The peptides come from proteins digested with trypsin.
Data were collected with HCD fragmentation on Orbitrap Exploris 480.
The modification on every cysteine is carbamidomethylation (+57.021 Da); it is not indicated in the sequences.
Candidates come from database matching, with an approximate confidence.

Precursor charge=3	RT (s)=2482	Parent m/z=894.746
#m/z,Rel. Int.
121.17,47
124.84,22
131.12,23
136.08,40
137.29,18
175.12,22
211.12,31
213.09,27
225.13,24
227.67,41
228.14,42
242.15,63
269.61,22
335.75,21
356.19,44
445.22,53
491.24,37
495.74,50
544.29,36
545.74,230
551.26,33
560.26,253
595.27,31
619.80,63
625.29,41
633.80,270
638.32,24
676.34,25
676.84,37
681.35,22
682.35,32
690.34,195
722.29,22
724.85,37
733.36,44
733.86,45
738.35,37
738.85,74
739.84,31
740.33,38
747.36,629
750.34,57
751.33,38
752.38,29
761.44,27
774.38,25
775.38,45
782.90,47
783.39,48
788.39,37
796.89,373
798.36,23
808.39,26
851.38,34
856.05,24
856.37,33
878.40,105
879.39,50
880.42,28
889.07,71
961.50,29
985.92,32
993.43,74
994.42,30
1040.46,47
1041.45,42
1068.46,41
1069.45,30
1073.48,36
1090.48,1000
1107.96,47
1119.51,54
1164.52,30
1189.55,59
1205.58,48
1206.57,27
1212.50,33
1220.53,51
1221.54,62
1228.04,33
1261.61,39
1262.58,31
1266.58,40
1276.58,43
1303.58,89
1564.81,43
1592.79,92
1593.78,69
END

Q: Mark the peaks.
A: 175.12 [y1], 491.24 [y4], 750.34 [y7], 878.40 [y8], 993.43 [y9], 1090.48 [y10], 545.74 [y10++], 1189.55 [y11], 595.27 [y11++], 1303.58 [y12], 1228.04 [y22++], 228.14 [b2], 638.32 [b6], 775.38 [b7], 445.22 [b8++], 495.74 [b9++], 1119.51 [b10], 560.26 [b10++], 1266.58 [b11], 633.80 [b11++], 690.34 [b12++], 747.36 [b13++], 1592.79 [b14], 796.89 [b14++], 211.12 [b2-NH3], 551.26 [b10-H2O++], 625.29 [b11-NH3++], 738.35 [b13-H2O++], 738.85 [b13-NH3++], 788.39 [b14-NH3++], 889.07 [precursor-NH3+++], 213.09 [internal-PD]

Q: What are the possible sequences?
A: ARPPSEHNTEFLNVPDQGMAGMQR [high]

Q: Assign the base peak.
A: The ion at m/z 1090.48 is y10, corresponding to the last 10 residues (PDQGMAGMQR), charge 1+.

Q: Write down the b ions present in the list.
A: b2, b6, b7, b8, b9, b10, b11, b12, b13 and b14.

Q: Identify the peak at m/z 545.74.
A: For m/z 545.74, the assignment is y10++: the last 10 residues (PDQGMAGMQR), charge 2+.

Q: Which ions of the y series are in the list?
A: y1, y4, y7, y8, y9, y10, y11, y12 and y22.